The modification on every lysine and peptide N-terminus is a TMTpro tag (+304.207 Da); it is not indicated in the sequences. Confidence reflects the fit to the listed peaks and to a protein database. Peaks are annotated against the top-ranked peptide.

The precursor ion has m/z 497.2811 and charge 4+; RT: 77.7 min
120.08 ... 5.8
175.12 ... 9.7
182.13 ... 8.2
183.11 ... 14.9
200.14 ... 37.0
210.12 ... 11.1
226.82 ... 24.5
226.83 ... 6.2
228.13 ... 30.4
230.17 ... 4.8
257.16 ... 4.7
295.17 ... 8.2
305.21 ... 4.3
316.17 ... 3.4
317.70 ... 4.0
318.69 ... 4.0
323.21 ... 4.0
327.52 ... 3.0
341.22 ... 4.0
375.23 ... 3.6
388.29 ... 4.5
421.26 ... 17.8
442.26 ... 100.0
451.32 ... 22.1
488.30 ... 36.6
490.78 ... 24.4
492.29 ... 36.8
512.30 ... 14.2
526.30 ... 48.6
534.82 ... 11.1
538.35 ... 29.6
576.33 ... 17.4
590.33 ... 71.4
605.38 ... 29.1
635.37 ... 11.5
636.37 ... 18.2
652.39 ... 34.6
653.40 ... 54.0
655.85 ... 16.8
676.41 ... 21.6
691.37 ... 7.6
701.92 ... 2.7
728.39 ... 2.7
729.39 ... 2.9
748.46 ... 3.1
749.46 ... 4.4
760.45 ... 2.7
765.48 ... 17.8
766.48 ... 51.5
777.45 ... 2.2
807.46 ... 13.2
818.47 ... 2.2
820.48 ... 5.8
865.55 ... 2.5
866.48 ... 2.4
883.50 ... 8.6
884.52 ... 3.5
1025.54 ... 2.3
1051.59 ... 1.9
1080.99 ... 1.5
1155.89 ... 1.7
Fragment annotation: 120.08 is Imm-F; 175.12 is y1; 257.16 is y2-17; 295.17 is b5^3; 305.21 is cleaved tag; 316.17 is MAL internal; 327.52 is b6^3; 421.26 is y3; 442.26 is b5^2; 490.78 is b6^2; 492.29 is y4; 526.30 is b7^2; 590.33 is b8^2; 605.38 is y5; 655.85 is b9^2; 676.41 is y6; 691.37 is b10^2; 807.46 is y7; 866.48 is b5-17; 883.50 is b5; 1051.59 is b7
Top candidate: RHGLDPAQMALAFVR (high)
Modified residues: only the fixed ones
Bonds covered: 9 of 14

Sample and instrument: The peptides result from digestion with trypsin. Instrument | Orbitrap Fusion Lumos.